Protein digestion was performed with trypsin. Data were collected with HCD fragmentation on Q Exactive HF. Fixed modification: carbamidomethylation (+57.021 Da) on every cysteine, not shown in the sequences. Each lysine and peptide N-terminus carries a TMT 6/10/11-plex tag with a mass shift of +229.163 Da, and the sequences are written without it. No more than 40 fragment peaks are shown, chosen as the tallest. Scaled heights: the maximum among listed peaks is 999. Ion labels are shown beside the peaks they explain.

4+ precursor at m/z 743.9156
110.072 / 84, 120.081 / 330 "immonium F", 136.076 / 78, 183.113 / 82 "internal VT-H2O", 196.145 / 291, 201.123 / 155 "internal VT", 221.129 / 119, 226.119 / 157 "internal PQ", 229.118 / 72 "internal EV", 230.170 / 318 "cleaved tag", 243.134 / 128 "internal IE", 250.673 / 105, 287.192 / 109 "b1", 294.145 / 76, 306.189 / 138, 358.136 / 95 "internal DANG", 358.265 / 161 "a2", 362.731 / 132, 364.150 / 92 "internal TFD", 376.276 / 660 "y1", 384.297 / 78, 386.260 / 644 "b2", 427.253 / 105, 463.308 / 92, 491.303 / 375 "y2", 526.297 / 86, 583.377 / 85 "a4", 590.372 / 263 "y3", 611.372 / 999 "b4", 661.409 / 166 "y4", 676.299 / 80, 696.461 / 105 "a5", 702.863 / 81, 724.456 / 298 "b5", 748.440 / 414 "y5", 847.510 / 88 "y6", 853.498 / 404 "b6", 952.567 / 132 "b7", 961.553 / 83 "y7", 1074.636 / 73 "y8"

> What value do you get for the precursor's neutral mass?
The m/z less the proton mass (1.00728), all multiplied by 4, is 2971.633 Da.

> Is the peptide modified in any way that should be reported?
The answer is no.

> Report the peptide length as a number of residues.
The peptide is 24 residues long.

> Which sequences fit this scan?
{"GVPQIEVTFDIDANGILNVSAVDK": "99%"}

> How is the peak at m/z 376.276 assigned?
The ion observed at m/z 376.276 is y1. It represents the last residue (K), charge 1+.

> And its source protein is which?
Heat shock cognate 71 kDa protein (HSPA8, P11142), residues 470 to 493.